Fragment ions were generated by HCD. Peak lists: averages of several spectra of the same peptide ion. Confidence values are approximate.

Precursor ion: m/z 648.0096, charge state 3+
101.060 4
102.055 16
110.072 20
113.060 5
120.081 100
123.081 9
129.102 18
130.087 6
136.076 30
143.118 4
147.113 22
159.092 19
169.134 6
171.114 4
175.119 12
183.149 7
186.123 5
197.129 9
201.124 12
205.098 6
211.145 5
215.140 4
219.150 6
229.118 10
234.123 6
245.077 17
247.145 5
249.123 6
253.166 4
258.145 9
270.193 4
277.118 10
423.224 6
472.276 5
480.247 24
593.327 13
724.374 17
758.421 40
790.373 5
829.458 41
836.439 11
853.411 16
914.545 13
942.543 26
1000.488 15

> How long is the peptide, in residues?
Residues: 16.

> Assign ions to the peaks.
102.055: imm(E), 120.081: imm(F), 129.102: y_1-H2O, 130.087: y_1-NH3, 136.076: imm(Y), 143.118: internal-LG-CO, 147.113: y_1, 171.114: internal-LG, 175.119: b_3-H2O²⁺, 183.149: internal-PL-CO, 205.098: internal-GF, 211.145: internal-PL, 249.123: internal-FE-CO, 253.166: b_2-NH3, 258.145: y_2-H2O, 270.193: b_2, 277.118: internal-FE, 423.224: y_3, 480.247: y_4, 593.327: y_5, 724.374: y_6, 758.421: b_6, 829.458: b_7, 853.411: y_7, 914.545: a_8, 942.543: b_8, 1000.488: y_8

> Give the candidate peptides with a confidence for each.
  LRPLYDALFEMLGFEK (confidence 99%)

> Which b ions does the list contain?
b2, b6, b7 and b8.

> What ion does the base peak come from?
That's imm(F) at m/z 120.081, in other words the immonium ion of phenylalanine.

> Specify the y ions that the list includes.
y1, y3, y4, y5, y6, y7 and y8.